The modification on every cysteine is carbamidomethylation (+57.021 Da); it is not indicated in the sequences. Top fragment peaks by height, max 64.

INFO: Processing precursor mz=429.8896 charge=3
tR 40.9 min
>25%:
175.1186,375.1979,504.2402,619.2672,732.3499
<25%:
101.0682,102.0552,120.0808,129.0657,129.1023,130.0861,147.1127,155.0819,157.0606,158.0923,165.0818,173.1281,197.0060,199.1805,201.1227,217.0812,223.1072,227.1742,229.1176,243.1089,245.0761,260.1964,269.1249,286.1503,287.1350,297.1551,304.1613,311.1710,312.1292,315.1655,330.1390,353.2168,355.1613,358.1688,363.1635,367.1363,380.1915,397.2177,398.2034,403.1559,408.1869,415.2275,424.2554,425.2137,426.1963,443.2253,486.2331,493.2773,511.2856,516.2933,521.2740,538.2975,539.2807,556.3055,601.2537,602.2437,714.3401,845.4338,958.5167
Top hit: GANSLILDEAER (0.99)
Chemical formula: C53H90N16O21
Monoisotopic mass: 1286.6466 Da
Protein: T-complex protein 1 subunit delta (SMACR_00605, A0A8S8ZHD3)
Residues: 385-396
Taxon: Sordaria macrospora
Observed mass: 1286.647 Da
Order not fixed by the main ion series: G1-A2
Fragment annotation: 175.12 (y1), 304.16 (y2), 375.20 (y3), 504.24 (y4), 619.27 (y5), 732.35 (y6), 845.43 (y7), 958.52 (y8), 129.07 (b2), 243.11 (b3), 330.14 (b4), 443.23 (b5), 556.31 (b6), 158.09 (y1-NH3), 286.15 (y2-H2O), 287.14 (y2-NH3), 358.17 (y3-NH3), 486.23 (y4-H2O), 601.25 (y5-H2O), 602.24 (y5-NH3), 714.34 (y6-H2O), 312.13 (b4-H2O), 425.21 (b5-H2O), 426.20 (b5-NH3), 538.30 (b6-H2O), 539.28 (b6-NH3), 415.23 (a5), 173.13 (int. SL-CO), 199.18 (int. LI-CO), 201.12 (int. SL), 217.08 (int. DE-CO), 227.17 (int. LI), 229.12 (int. LD), 245.08 (int. DE), 297.16 (int. NSL-H2O), 315.17 (int. NSL), 102.06 (imm(E))

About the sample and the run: Source organism: Sordaria macrospora. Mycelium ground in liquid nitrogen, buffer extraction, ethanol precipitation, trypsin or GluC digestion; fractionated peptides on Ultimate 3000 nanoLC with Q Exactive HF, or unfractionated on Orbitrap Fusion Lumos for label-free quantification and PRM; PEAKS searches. Sample conditions: strain: R19027 (wild type); genotype: wild type; genome: PRJNA391581; material: mycelium; time: 7 days; medium: BMM liquid medium; method: trypsin digestion, pH 8. The peptides come from proteins digested with trypsin.